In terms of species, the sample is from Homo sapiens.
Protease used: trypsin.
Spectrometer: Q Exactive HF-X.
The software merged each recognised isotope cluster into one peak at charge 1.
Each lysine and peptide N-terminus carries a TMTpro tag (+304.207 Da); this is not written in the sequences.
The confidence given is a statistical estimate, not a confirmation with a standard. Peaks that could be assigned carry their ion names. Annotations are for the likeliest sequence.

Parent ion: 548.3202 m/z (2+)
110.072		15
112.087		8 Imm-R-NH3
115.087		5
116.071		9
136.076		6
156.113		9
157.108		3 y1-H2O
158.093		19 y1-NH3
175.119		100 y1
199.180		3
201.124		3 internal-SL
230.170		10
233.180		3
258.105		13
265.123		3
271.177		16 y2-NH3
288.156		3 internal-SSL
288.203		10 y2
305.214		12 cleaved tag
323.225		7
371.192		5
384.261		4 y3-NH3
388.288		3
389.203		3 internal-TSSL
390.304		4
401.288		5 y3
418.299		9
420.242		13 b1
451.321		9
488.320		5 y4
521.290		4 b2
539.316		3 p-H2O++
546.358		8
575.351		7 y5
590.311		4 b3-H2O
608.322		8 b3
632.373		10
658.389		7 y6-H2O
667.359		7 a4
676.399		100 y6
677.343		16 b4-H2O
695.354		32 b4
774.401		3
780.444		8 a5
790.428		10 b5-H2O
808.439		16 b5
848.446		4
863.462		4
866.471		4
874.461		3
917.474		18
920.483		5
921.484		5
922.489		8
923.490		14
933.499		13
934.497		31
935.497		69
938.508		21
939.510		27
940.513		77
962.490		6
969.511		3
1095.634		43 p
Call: DTSSLLR
Confidence: confident
Could also be: none found
Formula: C40[13C]7H83N11[15N]2O16
Precursor mass error: +0.2 ppm
Explained intensity: 51%
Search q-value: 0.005
Precursor neutral mass: 1094.626 Da
Order taken from the database: none